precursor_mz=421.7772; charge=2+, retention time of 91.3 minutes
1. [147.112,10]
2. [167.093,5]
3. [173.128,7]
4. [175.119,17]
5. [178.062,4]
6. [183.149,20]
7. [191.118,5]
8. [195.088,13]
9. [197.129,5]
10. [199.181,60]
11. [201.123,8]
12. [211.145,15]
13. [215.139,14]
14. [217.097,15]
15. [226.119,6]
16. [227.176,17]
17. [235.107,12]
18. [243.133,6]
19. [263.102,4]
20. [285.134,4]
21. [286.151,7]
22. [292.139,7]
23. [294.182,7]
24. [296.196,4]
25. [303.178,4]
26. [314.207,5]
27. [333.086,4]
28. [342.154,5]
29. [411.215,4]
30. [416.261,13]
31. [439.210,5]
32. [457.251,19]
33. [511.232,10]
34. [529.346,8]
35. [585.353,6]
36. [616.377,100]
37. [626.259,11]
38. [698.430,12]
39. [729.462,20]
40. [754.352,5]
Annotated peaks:
175.119 y1
303.178 y2
416.261 y3
529.346 y4
616.377 y5
729.462 y6
227.176 b2
314.207 b3
286.151 y2-NH3
296.196 b3-H2O
199.181 a2
173.128 int(LS-CO)
201.123 int(LS)
Best match: LLSLLQR
Probability correct: 85%
Next best: LLSILQR (prob. 5%); LLSLIQR (prob. 5%)
PTMs: none
Molecular formula: C38H71N11O10
Precursor error: +1.6 ppm
Measured neutral mass: 841.540 Da
Order not fixed by the main ion series: none

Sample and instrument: The sample was prepared from Rattus norvegicus. Sample details: strain: Sprague-Dawley; material: liver; treatment: none (standard diet alone); dose: 0 mg/kg body weight; medium: standard diet; time: 12 weeks. The proteins had been digested by trypsin. Acquisition: HCD on Q Exactive.